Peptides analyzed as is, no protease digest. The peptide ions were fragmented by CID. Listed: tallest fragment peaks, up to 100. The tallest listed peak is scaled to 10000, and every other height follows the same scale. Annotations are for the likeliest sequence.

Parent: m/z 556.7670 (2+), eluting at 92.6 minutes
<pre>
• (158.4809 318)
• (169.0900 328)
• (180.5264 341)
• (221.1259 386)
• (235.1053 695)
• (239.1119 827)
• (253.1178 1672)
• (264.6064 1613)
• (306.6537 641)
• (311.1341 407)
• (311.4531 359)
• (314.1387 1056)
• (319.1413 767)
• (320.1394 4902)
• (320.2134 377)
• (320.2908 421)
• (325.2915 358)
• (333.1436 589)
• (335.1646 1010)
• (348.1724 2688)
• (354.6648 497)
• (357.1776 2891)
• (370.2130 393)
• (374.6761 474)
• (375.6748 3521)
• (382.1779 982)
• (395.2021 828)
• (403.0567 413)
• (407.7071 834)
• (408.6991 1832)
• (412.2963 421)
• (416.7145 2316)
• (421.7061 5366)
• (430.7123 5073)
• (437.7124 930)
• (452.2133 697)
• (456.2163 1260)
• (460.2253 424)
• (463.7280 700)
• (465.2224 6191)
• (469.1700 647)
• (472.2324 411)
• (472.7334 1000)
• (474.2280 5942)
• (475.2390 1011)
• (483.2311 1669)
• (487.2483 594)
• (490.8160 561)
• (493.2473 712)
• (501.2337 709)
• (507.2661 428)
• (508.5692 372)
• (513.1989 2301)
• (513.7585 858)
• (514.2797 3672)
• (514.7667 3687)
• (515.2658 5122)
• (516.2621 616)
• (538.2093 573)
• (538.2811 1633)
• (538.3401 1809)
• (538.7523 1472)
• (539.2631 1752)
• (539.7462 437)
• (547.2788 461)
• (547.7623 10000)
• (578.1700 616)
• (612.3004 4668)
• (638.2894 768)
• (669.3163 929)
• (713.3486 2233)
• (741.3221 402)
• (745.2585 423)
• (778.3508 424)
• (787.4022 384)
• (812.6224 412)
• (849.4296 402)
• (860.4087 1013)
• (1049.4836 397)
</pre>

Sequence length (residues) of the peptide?
9 amino acid residues.

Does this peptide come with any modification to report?
Nope.

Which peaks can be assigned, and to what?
{"y2": 253.1178, "y4": 501.2337, "y5": 638.2894, "b4": 475.2390, "b5": 612.3004, "b5^2+": 306.6537, "b6": 713.3486, "b6^2+": 357.1776, "b7": 860.4087, "b7^2+": 430.7123, "b8^2+": 474.2280, "y2-H2O": 235.1053, "y3-H2O": 382.1779, "b6-H2O^2+": 348.1724, "b7-H2O^2+": 421.7061, "b8-H2O^2+": 465.2224, "p-H2O^2+": 547.7623, "internal-HT": 239.1119}

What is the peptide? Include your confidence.
  GRNFHTFSF - almost certain, 98%

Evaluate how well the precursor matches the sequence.
Against the calculated m/z of 556.7672, the error is -0.4 ppm.

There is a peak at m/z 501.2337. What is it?
m/z 501.2337 represents y4, namely the last 4 residues (TFSF), charge 1+.

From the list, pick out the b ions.
b4, b5, b6, b7 and b8.